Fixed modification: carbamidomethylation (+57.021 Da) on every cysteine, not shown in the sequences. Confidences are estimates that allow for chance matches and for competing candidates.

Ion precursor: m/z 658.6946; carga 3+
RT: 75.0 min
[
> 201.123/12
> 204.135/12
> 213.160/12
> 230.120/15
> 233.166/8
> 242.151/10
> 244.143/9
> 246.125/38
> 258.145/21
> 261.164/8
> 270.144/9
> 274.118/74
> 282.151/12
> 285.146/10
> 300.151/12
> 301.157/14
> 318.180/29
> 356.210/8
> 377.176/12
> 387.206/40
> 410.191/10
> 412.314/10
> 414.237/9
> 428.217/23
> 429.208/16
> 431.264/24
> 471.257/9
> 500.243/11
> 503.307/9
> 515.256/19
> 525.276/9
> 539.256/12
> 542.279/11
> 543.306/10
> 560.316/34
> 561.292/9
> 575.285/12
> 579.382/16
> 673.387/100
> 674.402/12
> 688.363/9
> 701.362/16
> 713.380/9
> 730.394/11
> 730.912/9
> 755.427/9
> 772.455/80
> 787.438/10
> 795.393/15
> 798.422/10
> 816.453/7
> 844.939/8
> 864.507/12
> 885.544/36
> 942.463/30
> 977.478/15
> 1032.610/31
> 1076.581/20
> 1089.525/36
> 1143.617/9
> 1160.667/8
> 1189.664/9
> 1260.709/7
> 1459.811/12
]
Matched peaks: 204.135 y2; 318.180 y3; 431.264 y4; 673.387 y6; 772.455 y7; 885.544 y8; 1032.610 y9; 1160.667 y10; 1459.811 y13; 274.118 b2; 387.206 b3; 515.256 b4; 942.463 b8; 1089.525 b9; 301.157 y3-NH3; 414.237 y4-NH3; 755.427 y7-NH3; 246.125 a2; 213.160 internal-LV; 242.151 internal-LQ; 428.217 internal-QPTT; 575.285 internal-PTTQF; 688.363 internal-PTTQFL
Interpretation: SWLQPTTQFLVLELNGK (99%)
Formula: C92H144N22O26
Calculated monoisotopic mass: 1973.0622 Da
Explained intensity: 58%
Cleavages seen: 11 of 16
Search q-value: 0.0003
Neutral mass: 1973.062 Da

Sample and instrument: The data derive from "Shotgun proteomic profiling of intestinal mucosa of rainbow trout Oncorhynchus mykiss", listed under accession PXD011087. The sample originates from Oncorhynchus mykiss. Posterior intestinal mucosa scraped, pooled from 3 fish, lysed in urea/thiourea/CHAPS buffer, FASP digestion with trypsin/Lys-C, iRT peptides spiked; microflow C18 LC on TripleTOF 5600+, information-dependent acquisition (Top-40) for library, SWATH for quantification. Sample details: material: posterior intestinal mucosa; treatment: Yersinia ruckeri biotype 2 (A7959-11) bath exposure; time: 3 days post exposure; extract: FASP tryptic digest. Protease: trypsin. Mass spectrometer: TripleTOF 5600.